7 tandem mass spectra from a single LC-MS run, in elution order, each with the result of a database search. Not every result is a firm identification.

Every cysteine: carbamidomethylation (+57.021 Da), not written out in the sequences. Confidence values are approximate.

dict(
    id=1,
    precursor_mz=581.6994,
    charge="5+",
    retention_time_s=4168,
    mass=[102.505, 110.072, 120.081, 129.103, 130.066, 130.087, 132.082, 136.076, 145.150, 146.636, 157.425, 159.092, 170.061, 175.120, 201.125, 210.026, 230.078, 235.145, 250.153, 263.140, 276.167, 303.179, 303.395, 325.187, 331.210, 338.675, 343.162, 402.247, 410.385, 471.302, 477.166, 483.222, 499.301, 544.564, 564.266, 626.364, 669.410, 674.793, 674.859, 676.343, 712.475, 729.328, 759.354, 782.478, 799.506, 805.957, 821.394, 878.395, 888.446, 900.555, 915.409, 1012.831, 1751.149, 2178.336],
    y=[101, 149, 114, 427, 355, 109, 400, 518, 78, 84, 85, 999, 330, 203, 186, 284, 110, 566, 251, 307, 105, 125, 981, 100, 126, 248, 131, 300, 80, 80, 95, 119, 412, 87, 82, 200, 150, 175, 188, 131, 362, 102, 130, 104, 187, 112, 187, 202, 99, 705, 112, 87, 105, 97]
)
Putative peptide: WTDGSSHKEHEETKPTRLDGIPAGVR as its M+1 isotope (low, 60%)
Peak labels: 159.092 [Imm-W]; 499.301 [y5]; 402.247 [y4]; 250.153 [y5++]; 175.120 [y1]; 626.364 [y12++]; 669.410 [y7]; 110.072 [Imm-H]; 331.210 [y3]; 325.187 [PAGV internal]

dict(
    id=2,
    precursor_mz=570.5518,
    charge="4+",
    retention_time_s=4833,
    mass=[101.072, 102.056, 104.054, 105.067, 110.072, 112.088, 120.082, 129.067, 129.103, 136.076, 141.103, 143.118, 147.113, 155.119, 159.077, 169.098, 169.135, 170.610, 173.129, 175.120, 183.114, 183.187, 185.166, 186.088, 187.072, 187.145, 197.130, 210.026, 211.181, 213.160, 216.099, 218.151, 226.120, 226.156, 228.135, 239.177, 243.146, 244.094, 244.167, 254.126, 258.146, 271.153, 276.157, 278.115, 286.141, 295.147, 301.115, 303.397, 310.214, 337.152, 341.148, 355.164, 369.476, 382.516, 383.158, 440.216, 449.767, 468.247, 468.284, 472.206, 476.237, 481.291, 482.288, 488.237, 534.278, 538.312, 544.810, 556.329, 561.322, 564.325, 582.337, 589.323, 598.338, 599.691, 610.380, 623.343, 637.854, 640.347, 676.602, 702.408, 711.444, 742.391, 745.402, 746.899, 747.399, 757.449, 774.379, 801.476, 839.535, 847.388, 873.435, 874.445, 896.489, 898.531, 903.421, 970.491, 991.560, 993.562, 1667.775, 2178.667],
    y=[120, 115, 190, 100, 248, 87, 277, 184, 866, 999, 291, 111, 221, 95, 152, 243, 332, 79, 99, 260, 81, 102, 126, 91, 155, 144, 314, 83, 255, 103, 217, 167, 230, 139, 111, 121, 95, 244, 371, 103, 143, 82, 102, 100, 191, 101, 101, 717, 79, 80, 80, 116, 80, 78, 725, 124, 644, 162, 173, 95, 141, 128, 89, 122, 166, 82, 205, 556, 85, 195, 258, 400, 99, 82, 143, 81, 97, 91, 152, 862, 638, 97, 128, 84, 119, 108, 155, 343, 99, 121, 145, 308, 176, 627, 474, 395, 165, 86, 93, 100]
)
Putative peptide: NRPLTYEMANPPHFIGHRK as its M+1 isotope (fairly high, 95%)
Peak labels: 136.076 [Imm-Y]; 129.103 [y1-H2O]; 874.445 [b7]; 120.082 [Imm-F]; 582.337 [b5]; 110.072 [Imm-H]; 147.113 [y1]; 544.810 [y9++]; 564.325 [b5-H2O]; 104.054 [Imm-M]; 991.560 [y8]; 610.380 [y5]; 745.402 [b6]; 481.291 [b4]; 102.056 [Imm-E]; 757.449 [y6]; 254.126 [b2-NH3]; 112.088 [Imm-R-NH3]; 271.153 [b2]

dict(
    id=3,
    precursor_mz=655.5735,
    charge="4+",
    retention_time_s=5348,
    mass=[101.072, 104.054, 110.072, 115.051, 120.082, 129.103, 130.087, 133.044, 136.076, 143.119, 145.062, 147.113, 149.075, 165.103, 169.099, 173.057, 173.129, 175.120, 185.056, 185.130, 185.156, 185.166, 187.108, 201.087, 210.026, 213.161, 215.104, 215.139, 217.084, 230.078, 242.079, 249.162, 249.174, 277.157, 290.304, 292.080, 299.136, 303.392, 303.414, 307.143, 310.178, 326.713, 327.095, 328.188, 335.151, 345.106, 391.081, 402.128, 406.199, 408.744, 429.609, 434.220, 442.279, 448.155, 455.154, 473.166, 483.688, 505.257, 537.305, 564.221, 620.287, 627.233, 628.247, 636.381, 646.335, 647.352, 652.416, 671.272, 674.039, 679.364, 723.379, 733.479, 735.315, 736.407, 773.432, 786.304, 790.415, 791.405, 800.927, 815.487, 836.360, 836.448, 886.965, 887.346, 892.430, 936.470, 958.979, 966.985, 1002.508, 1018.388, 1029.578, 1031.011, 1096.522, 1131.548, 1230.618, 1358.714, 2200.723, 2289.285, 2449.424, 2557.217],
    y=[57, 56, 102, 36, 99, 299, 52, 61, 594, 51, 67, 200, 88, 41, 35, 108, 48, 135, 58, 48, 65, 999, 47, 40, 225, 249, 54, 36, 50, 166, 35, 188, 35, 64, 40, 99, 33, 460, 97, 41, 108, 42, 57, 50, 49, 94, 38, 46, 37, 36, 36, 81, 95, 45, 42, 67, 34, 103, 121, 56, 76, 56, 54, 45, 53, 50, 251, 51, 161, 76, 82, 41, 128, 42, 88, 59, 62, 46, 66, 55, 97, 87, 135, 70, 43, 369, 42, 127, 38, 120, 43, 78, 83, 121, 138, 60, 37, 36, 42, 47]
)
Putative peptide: IVDGGDGACTAELKVDQDHVNLYK as its M+2 isotope (high, 99%)
Peak labels: 185.166 [a2]; 136.076 [Imm-Y]; 129.103 [y1-H2O]; 213.161 [b2]; 147.113 [y1]; 230.078 [DGG internal]; 1230.618 [y10]; 886.965 [y15++]; 966.985 [y16++]; 1131.548 [y9]; 537.305 [y4]; 310.178 [y2]; 110.072 [Imm-H]; 345.106 [DGGD internal]; 773.432 [y6]; 836.448 [y14++]; 1031.011 [y18++]; 800.927 [y13++]; 133.044 [Imm-C(cam)]; 1358.714 [y11]; 101.072 [Imm-Q]; 130.087 [y1-NH3]; 328.188 [b3]; 636.381 [y5]; 736.407 [y12++]; 1002.508 [y17++]

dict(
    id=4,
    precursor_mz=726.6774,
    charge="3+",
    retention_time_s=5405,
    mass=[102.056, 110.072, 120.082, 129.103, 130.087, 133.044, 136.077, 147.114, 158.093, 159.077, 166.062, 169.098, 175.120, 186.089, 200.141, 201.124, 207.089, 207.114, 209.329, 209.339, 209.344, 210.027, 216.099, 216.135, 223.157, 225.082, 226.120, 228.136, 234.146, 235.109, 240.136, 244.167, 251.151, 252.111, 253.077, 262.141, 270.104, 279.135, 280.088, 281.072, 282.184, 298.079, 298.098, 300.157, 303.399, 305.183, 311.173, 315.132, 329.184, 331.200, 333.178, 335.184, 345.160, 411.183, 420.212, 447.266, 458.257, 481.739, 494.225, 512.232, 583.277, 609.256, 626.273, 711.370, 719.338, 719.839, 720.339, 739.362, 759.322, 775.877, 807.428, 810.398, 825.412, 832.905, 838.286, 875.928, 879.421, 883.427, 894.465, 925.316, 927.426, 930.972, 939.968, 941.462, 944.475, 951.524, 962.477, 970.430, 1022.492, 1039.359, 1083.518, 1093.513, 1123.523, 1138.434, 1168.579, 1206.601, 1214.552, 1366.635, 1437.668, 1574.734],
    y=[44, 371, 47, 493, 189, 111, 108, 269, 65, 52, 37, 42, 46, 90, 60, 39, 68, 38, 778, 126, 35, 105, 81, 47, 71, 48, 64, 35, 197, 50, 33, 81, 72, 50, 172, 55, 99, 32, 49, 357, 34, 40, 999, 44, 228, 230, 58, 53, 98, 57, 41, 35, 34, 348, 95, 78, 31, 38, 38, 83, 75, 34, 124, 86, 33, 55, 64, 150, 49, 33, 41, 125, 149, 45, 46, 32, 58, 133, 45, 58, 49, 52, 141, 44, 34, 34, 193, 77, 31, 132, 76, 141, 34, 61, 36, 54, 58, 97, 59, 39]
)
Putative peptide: CHLTNIACLMHNKYDASK as its M+2 isotope (high, 99%)
Peak labels: 298.098 [b2]; 129.103 [y1-H2O]; 110.072 [Imm-H]; 411.183 [b3]; 147.114 [y1]; 305.183 [y3]; 234.146 [y2]; 962.477 [y8]; 130.087 [y1-NH3]; 739.362 [b6]; 825.412 [y7]; 939.968 [y16++]; 1093.513 [y9]; 883.427 [y15++]; 810.398 [b7]; 626.273 [b5]; 133.044 [a1]; 136.077 [Imm-Y]; 270.104 [a2]; 329.184 [LTN internal]; 1366.635 [y11]; 420.212 [y4]; 711.370 [y6]; 512.232 [b4]; 216.099 [TN internal]; 970.430 [b8]; 1083.518 [b9]; 583.277 [y5]; 251.151 [HL internal]; 223.157 [HL-CO internal]; 720.339 [prec-NH3+++]; 200.141 [NI-CO internal]; 1437.668 [y12]; 311.173 [LTN-H2O internal]; 1214.552 [b10]; 719.839 [y12++ iso1]; 1206.601 [y10]; 159.077 [AS internal]; 930.972 [y16-H2O++]; 252.111 [HN internal]; 927.426 [b15-H2O++]; 280.088 [b2-H2O]; 216.135 [y2-H2O]; 832.905 [y14++]; 481.739 [y8++]; 494.225 [b4-H2O]; 228.136 [NI internal]; 345.160 [IAC internal]; 719.338 [y12++]; 775.877 [y13++]

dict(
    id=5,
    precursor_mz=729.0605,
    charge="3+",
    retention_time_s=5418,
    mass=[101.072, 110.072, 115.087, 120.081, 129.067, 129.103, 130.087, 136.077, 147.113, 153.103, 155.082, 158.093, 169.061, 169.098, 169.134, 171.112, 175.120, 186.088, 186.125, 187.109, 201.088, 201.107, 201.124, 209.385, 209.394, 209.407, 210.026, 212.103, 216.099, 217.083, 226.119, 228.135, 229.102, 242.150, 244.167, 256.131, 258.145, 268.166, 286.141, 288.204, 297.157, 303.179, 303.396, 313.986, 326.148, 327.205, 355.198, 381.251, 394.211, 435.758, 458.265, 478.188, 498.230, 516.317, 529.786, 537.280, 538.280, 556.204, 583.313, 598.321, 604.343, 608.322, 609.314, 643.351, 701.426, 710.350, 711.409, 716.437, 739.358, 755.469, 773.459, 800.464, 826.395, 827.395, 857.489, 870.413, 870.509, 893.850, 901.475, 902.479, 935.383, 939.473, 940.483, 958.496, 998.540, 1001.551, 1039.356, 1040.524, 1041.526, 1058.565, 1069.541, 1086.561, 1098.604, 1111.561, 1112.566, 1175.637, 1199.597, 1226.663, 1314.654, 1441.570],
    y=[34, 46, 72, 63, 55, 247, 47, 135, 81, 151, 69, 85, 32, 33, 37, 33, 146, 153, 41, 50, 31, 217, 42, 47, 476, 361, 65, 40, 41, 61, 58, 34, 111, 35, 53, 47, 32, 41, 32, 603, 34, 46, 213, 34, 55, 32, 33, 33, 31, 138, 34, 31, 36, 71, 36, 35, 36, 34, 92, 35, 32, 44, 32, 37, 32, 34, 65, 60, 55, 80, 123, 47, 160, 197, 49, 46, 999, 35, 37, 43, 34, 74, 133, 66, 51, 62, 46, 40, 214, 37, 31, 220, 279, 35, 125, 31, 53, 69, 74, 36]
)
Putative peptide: ANKSNKSEVGAPMPGTVIDIR as its M+1 isotope (high, 99%)
Peak labels: 870.509 [y8]; 288.204 [y2]; 1098.604 [y10]; 1086.561 [b11]; 186.088 [b2]; 175.120 [y1]; 435.758 [y8++]; 940.483 [b9-H2O]; 773.459 [y7]; 583.313 [PGTVID internal]; 158.093 [a2]; 1314.654 [b13]; 516.317 [y4]; 1226.663 [y12]; 958.496 [b9]; 1001.551 [y9]; 716.437 [y6]; 226.119 [GAP internal]; 256.131 [PGT internal]; 1058.565 [a11]; 643.351 [b6]; 498.230 [b5-NH3]; 228.135 [VGA internal]; 297.157 [b3-NH3]; 355.198 [PGTV internal]; 286.141 [EVG internal]; 258.145 [GTV internal]; 169.061 [b2-NH3]; 1069.541 [b11-NH3]

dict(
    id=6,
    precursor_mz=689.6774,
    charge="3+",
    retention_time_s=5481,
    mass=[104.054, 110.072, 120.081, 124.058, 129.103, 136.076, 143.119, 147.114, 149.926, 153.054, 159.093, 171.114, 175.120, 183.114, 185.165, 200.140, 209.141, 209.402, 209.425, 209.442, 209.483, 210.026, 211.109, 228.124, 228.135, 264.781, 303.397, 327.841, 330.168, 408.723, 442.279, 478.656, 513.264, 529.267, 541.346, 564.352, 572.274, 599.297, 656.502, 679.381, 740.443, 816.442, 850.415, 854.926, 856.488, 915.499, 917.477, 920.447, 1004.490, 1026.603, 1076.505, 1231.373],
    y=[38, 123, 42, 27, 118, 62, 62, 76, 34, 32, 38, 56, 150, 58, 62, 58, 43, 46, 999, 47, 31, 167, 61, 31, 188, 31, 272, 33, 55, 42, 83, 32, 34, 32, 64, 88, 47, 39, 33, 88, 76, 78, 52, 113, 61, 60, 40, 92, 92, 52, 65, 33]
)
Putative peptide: LNMGGPTHTDQVHDYLLR (fairly high, 90%)
Peak labels: 228.135 [b2]; 175.120 [y1]; 110.072 [Imm-H]; 854.926 [y15++]; 920.447 [y16++]; 564.352 [y4]; 679.381 [y5]; 816.442 [y6]; 136.076 [Imm-Y]; 211.109 [b2-NH3]; 915.499 [y7]; 200.140 [a2]; 408.723 [y6++]; 104.054 [Imm-M]

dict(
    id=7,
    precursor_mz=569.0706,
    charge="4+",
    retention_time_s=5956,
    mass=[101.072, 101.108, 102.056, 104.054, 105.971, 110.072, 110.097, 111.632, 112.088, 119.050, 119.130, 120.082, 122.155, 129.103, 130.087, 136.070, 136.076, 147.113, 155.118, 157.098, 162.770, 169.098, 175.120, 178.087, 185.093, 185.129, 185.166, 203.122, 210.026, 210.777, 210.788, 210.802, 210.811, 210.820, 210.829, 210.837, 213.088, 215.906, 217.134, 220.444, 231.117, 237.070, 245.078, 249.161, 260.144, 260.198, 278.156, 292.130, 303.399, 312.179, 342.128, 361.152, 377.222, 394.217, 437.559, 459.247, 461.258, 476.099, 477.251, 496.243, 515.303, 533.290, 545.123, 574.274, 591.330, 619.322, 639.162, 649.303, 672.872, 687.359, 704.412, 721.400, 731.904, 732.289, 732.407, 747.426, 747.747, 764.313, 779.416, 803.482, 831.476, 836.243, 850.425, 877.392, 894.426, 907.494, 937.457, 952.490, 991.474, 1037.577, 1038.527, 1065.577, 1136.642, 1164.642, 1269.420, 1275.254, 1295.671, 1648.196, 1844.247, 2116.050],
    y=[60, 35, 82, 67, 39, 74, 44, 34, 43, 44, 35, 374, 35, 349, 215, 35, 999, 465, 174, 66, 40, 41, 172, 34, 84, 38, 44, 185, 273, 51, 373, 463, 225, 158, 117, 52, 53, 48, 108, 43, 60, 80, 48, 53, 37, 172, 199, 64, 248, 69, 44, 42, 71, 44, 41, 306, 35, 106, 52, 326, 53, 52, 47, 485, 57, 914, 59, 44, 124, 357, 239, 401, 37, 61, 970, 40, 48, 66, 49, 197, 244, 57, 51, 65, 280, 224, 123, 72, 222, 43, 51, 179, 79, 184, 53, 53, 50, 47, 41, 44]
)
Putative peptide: RIYGEIVPSASPNREIIVMK as its M+1 isotope (fairly high, 90%)
Peak labels: 136.076 [Imm-Y]; 732.407 [b6]; 619.322 [b5]; 147.113 [y1]; 721.400 [y13++]; 129.103 [y1-H2O]; 831.476 [b7]; 704.412 [a6]; 130.087 [y1-NH3]; 278.156 [y2]; 803.482 [a7]; 672.872 [y12++]; 217.134 [b3++]; 102.056 [Imm-E]; 377.222 [y3]; 104.054 [Imm-M]; 591.330 [a5]; 112.088 [Imm-R-NH3]; 260.144 [y2-H2O]; 101.108 [Imm-K]

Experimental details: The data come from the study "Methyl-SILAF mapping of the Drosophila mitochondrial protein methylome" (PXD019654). Organism of origin: Drosophila melanogaster. The peptides result from digestion with trypsin. Note that fragmentation was by HCD.